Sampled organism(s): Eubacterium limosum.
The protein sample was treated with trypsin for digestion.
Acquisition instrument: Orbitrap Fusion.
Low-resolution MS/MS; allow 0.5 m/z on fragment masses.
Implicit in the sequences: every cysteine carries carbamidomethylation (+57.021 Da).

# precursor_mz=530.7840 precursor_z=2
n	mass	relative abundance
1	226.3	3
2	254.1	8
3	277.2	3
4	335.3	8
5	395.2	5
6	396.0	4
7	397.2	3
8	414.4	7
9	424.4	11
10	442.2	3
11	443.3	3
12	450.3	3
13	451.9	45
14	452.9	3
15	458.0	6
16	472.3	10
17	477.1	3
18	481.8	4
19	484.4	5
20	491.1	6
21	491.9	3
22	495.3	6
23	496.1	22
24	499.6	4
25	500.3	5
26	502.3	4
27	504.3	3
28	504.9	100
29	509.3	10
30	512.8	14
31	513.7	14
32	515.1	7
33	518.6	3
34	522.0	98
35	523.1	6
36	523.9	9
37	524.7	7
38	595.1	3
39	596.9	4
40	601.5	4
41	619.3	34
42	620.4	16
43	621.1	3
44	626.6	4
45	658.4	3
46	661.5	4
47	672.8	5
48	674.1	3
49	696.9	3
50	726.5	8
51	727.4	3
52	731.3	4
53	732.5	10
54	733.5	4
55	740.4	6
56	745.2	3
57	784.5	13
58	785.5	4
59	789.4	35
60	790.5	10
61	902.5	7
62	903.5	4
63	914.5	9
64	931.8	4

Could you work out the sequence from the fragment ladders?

The precursor m/z of 530.7840 at charge 2+ translates to a neutral mass of 1059.553 Da.

y-ion ladder, read starting at the C-terminus, from H2O plus a proton (19.018):
y ion 335.3: +316.3 = perhaps C(+57.02) + R (order unknown)
y ion 472.3: +137.0 = H
y ion 619.3: +147.0 = F
y ion 732.5: +113.2 = L/I
y ion 789.4: +56.9 = G
y ion 902.5: +113.1 = L/I
Gap between the last y ion and the whole peptide (MH+): 158.1 = perhaps A + S, or G + T (order unknown)

The b ladder begins at 1.007 (a proton) and is read from the N-terminus:
b ion 726.5: +725.5 = an unread stretch
b ion 914.5: +188.0 = perhaps G + M, or S + T (order unknown)
Difference between MH+ less water and the last b ion: 128.1 = K/Q

That gives [gap 158.1]LGLFH[gap 188.0](K/Q); these steps do not settle the rest. I and L are not distinguished.

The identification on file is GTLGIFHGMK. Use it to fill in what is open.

Gap 158.1 -> GT (158.069)
Gap 188.0 -> GM (188.062)
Its calculated mass is 1059.554 Da, and the precursor gives 1059.553.

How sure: 99%
Fragment matches: prec-18(2+) at 522.0; y8(2+) at 451.9; y7 at 789.4; y5 at 619.3; y5 isotope at 620.4; b5-18 at 424.4; y6 at 732.5; y4 at 472.3; y7 isotope at 790.5; b9 at 914.5; b7 at 726.5; y3 at 335.3; y8 at 902.5; y6 isotope at 733.5; y8 isotope at 903.5; b7 isotope at 727.4